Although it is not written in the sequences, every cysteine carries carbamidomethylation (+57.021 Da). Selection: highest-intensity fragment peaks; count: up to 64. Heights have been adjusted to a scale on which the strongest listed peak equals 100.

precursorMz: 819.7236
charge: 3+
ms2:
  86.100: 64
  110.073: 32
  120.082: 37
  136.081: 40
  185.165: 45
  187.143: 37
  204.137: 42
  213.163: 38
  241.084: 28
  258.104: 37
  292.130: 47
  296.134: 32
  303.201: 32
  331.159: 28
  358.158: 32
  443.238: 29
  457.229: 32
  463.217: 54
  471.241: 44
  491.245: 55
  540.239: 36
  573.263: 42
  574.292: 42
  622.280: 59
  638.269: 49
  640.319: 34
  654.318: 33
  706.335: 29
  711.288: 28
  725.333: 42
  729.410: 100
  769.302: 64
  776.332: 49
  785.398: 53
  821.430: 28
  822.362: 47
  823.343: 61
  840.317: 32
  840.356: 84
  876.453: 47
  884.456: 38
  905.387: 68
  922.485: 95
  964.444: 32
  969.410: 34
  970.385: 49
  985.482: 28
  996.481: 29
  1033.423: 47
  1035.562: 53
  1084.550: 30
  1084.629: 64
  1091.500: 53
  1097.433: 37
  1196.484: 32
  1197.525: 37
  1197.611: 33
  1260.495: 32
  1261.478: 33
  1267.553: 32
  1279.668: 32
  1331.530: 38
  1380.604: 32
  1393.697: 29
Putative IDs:
* LVVTQEDVELAYQEAMM[+15.9949]NMAR - low, 55%
* LVVTQEDVELAYQEAM[+15.9949]MNMAR - very low, 20%
* LVVTQEDVELAYQEAMMNM[+15.9949]AR - very low, 10%
The site of the modification is ambiguous.
Source protein: Selenide, water dikinase 1 (SEPHS1, P49903)
Precursor neutral mass: 2456.149 Da
Fragment matches for the leading candidate: 185.165 [a_2], 213.163 [b_2], 491.245 [y_4], 638.269 [y_5], 769.302 [y_6], 785.398 [b_7], 840.356 [y_7], 884.456 [b_8], 905.387 [y_8-CH4SO], 969.410 [y_8], 996.481 [b_9-NH3], 1097.433 [y_9], 1197.611 [b_11], 1260.495 [y_10], 1331.530 [y_11]

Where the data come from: The sample originates from Homo sapiens. Sample details: strain: 201B7 induced pluripotent stem cell line (passage 32); material: cell lysate tryptic digest. Proteolytic enzyme: trypsin. Measurements were performed with TripleTOF 5600 as the instrument.